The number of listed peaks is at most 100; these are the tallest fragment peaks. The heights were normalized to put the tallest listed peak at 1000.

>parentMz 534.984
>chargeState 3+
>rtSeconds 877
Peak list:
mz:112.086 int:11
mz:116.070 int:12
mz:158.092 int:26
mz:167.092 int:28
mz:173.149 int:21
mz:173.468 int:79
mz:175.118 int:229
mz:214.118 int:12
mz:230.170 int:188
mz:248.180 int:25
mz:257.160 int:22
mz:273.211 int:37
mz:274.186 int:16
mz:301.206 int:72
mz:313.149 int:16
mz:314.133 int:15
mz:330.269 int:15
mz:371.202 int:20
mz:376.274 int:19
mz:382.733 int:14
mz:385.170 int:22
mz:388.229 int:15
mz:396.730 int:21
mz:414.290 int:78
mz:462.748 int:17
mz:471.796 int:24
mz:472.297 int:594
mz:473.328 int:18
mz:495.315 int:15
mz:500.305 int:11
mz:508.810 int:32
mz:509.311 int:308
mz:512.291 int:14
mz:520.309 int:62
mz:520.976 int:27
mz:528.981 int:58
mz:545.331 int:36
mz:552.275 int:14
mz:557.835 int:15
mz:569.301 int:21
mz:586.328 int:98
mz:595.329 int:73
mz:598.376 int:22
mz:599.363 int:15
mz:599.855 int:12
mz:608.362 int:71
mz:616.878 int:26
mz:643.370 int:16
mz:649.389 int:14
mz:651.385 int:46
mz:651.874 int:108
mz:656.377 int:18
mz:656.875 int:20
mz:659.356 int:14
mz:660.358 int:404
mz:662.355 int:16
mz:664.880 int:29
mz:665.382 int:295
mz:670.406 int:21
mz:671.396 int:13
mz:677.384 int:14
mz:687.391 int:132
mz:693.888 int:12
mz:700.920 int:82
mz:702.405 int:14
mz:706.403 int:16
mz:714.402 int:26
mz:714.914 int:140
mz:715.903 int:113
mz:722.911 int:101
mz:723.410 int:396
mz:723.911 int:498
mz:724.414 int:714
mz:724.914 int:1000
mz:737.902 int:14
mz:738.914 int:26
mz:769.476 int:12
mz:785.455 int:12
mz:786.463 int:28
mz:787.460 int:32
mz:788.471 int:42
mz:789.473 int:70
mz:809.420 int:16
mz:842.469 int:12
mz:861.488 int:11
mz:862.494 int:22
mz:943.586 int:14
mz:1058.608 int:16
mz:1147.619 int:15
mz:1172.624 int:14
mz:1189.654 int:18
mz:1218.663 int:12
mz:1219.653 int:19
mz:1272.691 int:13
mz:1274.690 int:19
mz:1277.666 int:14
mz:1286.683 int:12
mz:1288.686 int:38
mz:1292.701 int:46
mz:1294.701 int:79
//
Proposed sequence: [TMT6plex]-ALMDK[TMT6plex]PTNVR [near certain, 99%]
Modifications: a TMT 6/10/11-plex tag on the N-terminus and a TMT 6/10/11-plex tag on K5
Chemical formula: C64[13C]8H125N17[15N]2O19S
Theoretical neutral mass: 1601.9329 Da
Protein: Elongation factor 2 (CTHT_0033570, G0S5T7)
Taxon: Chaetomium thermophilum
Fragment annotation:
112.086  immonium R-NH3
158.092  y1-NH3
175.118  y1
230.170  tag ion
257.160  y2-NH3
273.211  a1
274.186  y2
301.206  b1
313.149  internal PTN
371.202  y3-NH3
388.229  y3
414.290  b2
472.297  y6++
500.305  b5-H2O++
509.311  b5++
528.981  precursor-H2O+++
545.331  b3
557.835  b6++
569.301  y5-NH3
586.328  y5
595.329  y8++
608.362  b7++
651.874  y9++
656.377  b8-H2O++
656.875  b8-NH3++
660.358  b4
665.382  b8++
670.406  internal K[TMT6plex]PTN
706.403  b9-NH3++
714.914  b9++
943.586  y6
1058.608  y7
1172.624  y8-NH3
1189.654  y8

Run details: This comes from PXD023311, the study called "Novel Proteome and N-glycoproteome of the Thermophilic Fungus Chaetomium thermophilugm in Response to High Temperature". Taxon: Thermochaetoides thermophila. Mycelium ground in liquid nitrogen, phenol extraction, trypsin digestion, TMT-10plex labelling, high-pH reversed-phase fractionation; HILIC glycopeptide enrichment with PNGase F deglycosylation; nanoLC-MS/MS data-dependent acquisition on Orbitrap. Experimental condition: strain: CGMCC 3.17990; material: mycelium; medium: CCM medium; time: 3 days growth; temperature: 30, 50 and 55 °C mixed in one TMT set; fraction: 4. Cleaved with trypsin. Fragmentation by HCD; spectra measured on Q Exactive Plus.